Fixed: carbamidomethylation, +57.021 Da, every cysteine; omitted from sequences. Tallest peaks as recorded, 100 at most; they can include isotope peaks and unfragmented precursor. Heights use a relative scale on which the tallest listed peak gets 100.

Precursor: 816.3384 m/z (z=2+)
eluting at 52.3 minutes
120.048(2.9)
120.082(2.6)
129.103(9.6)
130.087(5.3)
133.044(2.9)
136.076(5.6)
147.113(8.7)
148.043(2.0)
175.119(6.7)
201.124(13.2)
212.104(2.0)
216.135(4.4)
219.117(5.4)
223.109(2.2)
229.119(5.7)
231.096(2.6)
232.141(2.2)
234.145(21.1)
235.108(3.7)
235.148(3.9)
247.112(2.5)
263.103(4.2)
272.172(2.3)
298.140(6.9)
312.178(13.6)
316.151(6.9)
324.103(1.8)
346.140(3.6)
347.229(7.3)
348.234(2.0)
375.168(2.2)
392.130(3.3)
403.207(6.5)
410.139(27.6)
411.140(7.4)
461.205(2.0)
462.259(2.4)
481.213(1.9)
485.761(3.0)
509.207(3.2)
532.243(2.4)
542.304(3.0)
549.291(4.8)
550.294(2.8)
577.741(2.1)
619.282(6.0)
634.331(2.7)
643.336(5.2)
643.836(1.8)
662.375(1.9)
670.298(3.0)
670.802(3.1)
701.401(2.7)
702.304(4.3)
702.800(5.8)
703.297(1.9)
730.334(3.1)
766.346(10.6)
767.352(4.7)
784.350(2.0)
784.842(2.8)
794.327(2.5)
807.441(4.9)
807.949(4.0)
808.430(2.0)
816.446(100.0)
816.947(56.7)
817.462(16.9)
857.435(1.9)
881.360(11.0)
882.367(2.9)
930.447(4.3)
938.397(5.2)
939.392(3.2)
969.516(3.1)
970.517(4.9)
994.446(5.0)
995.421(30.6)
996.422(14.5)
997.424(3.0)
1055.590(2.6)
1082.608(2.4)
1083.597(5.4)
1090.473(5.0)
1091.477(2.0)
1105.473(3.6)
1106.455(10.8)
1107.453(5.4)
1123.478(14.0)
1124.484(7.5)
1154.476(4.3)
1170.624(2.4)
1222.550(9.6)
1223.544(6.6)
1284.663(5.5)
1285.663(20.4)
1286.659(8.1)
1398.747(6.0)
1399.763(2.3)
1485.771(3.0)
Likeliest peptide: DFM(ox)VQGGDFSEGNGR
Estimated probability: 0.99
Molecular formula: C67H98N20O26S
Calculated mass: 1630.6682 Da
Matched intensity: 30%
Bonds covered: 11 of 14
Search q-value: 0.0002
Protein match: Peptidyl-prolyl cis-trans isomerase G (PPIG, Q13427)
Location: 71-85
Measured neutral mass: 1630.662 Da
Fragment matches:
120.082,imm. F
175.119,y1
232.141,y2
235.108,a2
263.103,b2
346.140,b3-64
375.168,y7-17^2
392.130,b3-18
403.207,y4
410.139,b3
411.140,b3 iso1
481.213,a4
509.207,b4
532.243,y5
619.282,y6
766.346,y7
767.352,y7 iso1
938.397,y9
995.421,y10
996.422,y10 iso1
997.424,y10 iso2
1105.473,y11-18
1106.455,y11-17
1107.453,y11-17 iso1
1123.478,y11
1124.484,y11 iso1
1222.550,y12
1223.544,y12 iso1

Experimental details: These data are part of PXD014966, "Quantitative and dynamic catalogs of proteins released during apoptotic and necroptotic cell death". The sample comes from Homo sapiens. Proteolysis was carried out with trypsin. The experiment used HCD for fragmentation.